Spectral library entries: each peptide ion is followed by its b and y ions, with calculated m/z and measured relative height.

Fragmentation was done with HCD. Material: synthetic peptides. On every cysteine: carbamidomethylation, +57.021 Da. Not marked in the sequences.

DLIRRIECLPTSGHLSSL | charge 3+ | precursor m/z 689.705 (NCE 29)
110.071 ... 415 imm H
132.102 ... 91 y1
219.134 ... 117 y2
229.118 ... 65 b2
306.166 ... 39 y3
342.202 ... 26 b3
419.250 ... 39 y4
448.769 ... 26 b7++
449.735 ... 13 y9++
528.785 ... 26 b8++
556.309 ... 13 y5
585.327 ... 65 b9++
684.377 ... 130 b11++
727.893 ... 52 b12++
756.404 ... 999 b13++
824.933 ... 661 b14++
881.475 ... 104 b15++
898.463 ... 39 y9

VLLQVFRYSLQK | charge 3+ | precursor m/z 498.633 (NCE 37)
147.113 ... 819 y1
213.160 ... 819 b2
275.171 ... 210 y2
326.244 ... 30 b3
388.255 ... 80 y3
454.302 ... 30 b4
471.264 ... 90 y7++
475.287 ... 100 y4
520.798 ... 210 y8++
584.827 ... 440 y9++
638.351 ... 120 y5
641.369 ... 679 y10++
697.911 ... 210 y11++
794.452 ... 140 y6
941.520 ... 649 y7
1040.589 ... 999 y8
1168.647 ... 420 y9
1281.731 ... 40 y10

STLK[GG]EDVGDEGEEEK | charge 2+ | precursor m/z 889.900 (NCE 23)
147.113 ... 100 y1
276.155 ... 80 y2
405.198 ... 90 y3
544.309 ... 420 b4
591.262 ... 210 y5
673.352 ... 280 b5
720.305 ... 290 y6
739.318 ... 769 y12++
788.378 ... 200 b6
795.860 ... 699 y13++
835.332 ... 120 y7
846.384 ... 120 y14++
887.447 ... 569 b7
892.353 ... 999 y8
991.421 ... 330 y9
1059.495 ... 160 b9
1106.448 ... 529 y10
1188.538 ... 90 b10
1235.491 ... 849 y11
1374.602 ... 80 b12
1503.645 ... 60 b13
1632.687 ... 70 b14

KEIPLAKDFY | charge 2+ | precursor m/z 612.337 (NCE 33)
182.081 ... 120 y1
258.145 ... 190 b2
329.150 ... 120 y2
371.229 ... 589 b3
427.226 ... 110 y7++
444.177 ... 10 y3
448.266 ... 90 b8++
468.282 ... 30 b4
483.768 ... 20 y8++
521.800 ... 50 b9++
572.271 ... 280 y4
581.366 ... 50 b5
643.309 ... 240 y5
652.403 ... 90 b6
756.393 ... 80 y6
780.498 ... 40 b7
853.445 ... 999 y7
895.525 ... 70 b8
966.529 ... 180 y8
1042.593 ... 20 b9
1095.572 ... 50 y9

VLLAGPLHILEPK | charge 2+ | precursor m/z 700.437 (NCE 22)
147.113 ... 20 y1
213.160 ... 450 b2
244.166 ... 559 y2
326.244 ... 300 b3
373.208 ... 90 y3
397.281 ... 190 b4
454.302 ... 130 b5
473.790 ... 30 y8++
486.292 ... 50 y4
502.300 ... 80 y9++
537.819 ... 310 y10++
594.361 ... 999 y11++
599.376 ... 40 y5
627.384 ... 20 b12++
650.903 ... 200 y12++
664.439 ... 20 b7
736.435 ... 50 y6
801.498 ... 40 b8
914.582 ... 50 b9
946.572 ... 300 y8
1003.594 ... 569 y9
1027.666 ... 120 b10
1074.631 ... 380 y10
1156.709 ... 430 b11
1187.715 ... 230 y11

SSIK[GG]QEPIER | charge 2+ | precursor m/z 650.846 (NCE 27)
175.071 ... 30 b2
175.119 ... 150 y1
288.155 ... 30 b3
304.162 ... 90 y2
507.272 ... 679 y7++
514.298 ... 819 y4
530.293 ... 270 b4
563.814 ... 599 y8++
607.330 ... 90 y9++
643.341 ... 559 y5
658.352 ... 120 b5
771.400 ... 999 y6
787.394 ... 240 b6
997.531 ... 50 b8
1013.537 ... 490 y7
1126.621 ... 110 y8

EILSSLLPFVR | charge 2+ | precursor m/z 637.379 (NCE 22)
175.119 ... 40 y1
243.134 ... 380 b2
274.187 ... 10 y2
356.218 ... 170 b3
421.256 ... 20 y3
443.250 ... 90 b4
459.774 ... 30 y8++
516.316 ... 130 y9++
518.309 ... 999 y4
530.282 ... 50 b5
631.393 ... 549 y5
643.366 ... 160 b6
744.477 ... 260 y6
756.450 ... 160 b7
831.509 ... 330 y7
918.541 ... 569 y8
1031.625 ... 350 y9

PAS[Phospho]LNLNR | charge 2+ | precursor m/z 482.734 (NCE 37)
169.097 ... 549 b2
175.119 ... 639 y1
289.162 ... 270 y2
336.096 ... 210 b3
402.246 ... 410 y3
516.289 ... 999 y4
563.223 ... 40 b5
629.373 ... 649 y5
796.371 ... 60 y6
867.408 ... 20 y7